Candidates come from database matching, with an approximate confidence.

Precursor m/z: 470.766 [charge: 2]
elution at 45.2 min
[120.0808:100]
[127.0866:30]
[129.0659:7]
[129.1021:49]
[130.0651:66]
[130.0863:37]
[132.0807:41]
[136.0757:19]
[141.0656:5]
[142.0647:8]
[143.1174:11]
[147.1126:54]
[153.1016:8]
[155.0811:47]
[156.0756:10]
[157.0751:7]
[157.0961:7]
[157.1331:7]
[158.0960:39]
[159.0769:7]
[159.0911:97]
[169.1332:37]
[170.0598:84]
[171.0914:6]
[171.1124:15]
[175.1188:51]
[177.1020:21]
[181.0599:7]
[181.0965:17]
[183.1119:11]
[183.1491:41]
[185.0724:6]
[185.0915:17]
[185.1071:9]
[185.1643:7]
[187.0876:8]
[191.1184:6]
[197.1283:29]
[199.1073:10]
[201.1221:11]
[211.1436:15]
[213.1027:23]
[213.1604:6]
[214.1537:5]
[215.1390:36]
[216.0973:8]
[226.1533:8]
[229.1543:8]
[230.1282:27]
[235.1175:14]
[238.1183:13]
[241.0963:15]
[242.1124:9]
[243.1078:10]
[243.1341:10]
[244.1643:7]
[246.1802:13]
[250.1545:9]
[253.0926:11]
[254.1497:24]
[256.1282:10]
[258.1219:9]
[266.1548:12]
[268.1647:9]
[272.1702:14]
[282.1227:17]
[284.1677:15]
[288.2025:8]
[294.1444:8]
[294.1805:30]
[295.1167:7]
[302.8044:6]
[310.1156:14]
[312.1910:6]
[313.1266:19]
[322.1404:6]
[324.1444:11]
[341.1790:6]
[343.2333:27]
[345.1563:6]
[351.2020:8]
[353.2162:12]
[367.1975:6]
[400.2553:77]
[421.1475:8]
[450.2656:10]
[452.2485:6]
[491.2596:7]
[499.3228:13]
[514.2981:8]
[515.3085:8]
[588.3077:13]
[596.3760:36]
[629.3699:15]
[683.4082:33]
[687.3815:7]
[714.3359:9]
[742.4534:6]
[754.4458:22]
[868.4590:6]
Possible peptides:
1. WASPVGPVK [0.99]
Molecular formula: C45H69N11O11
Bond coverage: 8 of 8
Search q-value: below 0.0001
Source protein: Translocation and assembly module subunit TamA (PMI3390, B4F291)
Position in protein: 547-555
Neutral mass: 939.517 Da
Residues the ladder does not order: none
Annotated peaks: 159.0911 = imm. W; 400.2553 = y4; 147.1126 = y1; 129.1021 = y1-H2O; 130.0863 = y1-NH3; 596.3760 = y6; 683.4082 = y7; 230.1282 = a2; 343.2333 = y3; 254.1497 = internal PVG; 754.4458 = y8; 499.3228 = y5; 246.1802 = y2; 238.1183 = internal ASP-H2O; 353.2162 = internal VGPV; 256.1282 = internal ASP; 258.1219 = b2; 229.1543 = y2-NH3; 351.2020 = internal PVGP; 341.1790 = internal SPVG; 345.1563 = b3

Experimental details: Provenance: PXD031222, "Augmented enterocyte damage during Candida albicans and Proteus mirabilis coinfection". Species listed for the study: Candida albicans and Proteus mirabilis HI4320. The sample: strain: HI4320; medium: KBM cell culture medium; treatment: none (unconditioned medium); time: 5 h. Digested with trypsin. MS/MS acquired on Q Exactive HF.